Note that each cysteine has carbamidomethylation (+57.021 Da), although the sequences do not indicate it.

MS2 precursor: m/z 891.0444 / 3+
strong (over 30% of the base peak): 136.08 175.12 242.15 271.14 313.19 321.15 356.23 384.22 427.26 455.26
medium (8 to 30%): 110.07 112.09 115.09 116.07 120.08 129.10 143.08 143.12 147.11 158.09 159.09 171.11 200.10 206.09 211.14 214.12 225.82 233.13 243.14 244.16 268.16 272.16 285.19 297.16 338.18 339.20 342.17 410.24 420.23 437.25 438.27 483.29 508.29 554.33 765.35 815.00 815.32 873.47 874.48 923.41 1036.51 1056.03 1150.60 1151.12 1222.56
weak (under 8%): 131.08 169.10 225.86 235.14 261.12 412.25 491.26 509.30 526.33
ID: GHWDYLCEEMQWLSADFAQER
How sure: tentative, 60%
Neutral mass: 2670.111 Da
Identified fragments: [(110.07, "H immonium"), (112.09, "R-NH3 immonium"), (120.08, "F immonium"), (136.08, "Y immonium"), (158.09, "y1-NH3"), (159.09, "W immonium"), (175.12, "y1"), (272.16, "internal-LSA"), (765.35, "y6"), (923.41, "y8"), (1036.51, "y9")]

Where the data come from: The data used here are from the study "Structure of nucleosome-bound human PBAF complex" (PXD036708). Taxon: Homo sapiens. Recorded for this sample: strain: Expi293F; material: purified recombinant PBAF complex bound to acetylated nucleosome; treatment: DSS cross-linking with ADP-BeF3. Protein digestion was performed with trypsin. For these measurements the instrument was Q Exactive and fragmentation was done by HCD.